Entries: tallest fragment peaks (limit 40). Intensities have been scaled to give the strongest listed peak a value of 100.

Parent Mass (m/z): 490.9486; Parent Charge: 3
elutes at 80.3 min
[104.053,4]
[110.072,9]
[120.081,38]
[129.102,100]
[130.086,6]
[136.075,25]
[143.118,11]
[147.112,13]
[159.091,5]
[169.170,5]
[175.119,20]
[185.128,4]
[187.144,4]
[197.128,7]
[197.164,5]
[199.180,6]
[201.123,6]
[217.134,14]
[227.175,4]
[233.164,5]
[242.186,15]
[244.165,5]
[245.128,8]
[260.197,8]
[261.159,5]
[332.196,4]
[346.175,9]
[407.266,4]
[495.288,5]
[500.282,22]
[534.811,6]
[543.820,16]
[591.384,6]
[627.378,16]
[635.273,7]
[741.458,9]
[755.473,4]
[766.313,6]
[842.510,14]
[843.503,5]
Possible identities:
1. [Carbamidomethyl]-VLDPFTIKPLDR (confidence 70%)
Neutral mass: 1469.824 Da
Fragment matches:
[104.053,4] "none"
[110.072,9] "none"
[120.081,38] "Imm-F"
[129.102,100] "a1"
[130.086,6] "none"
[136.075,25] "none"
[143.118,11] "none"
[147.112,13] "none"
[159.091,5] "none"
[169.170,5] "none"
[175.119,20] "y1"
[185.128,4] "none"
[187.144,4] "none"
[197.128,7] "none"
[197.164,5] "none"
[199.180,6] "none"
[201.123,6] "none"
[217.134,14] "int PF-28"
[227.175,4] "none"
[233.164,5] "none"
[242.186,15] "a2"
[244.165,5] "none"
[245.128,8] "int PF"
[260.197,8] "none"
[261.159,5] "none"
[332.196,4] "none"
[346.175,9] "int PFT"
[407.266,4] "none"
[495.288,5] "y8^2"
[500.282,22] "y4"
[534.811,6] "b9^2"
[543.820,16] "y9^2"
[591.384,6] "none"
[627.378,16] "none"
[635.273,7] "none"
[741.458,9] "y6"
[755.473,4] "none"
[766.313,6] "none"
[842.510,14] "y7"
[843.503,5] "none"

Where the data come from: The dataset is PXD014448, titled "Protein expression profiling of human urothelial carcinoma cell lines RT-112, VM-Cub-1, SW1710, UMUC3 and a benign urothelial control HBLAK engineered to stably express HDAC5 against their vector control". Species sampled: Homo sapiens. The digest was prepared with trypsin. The measurements used Q Exactive as the mass spectrometer and HCD for fragmentation.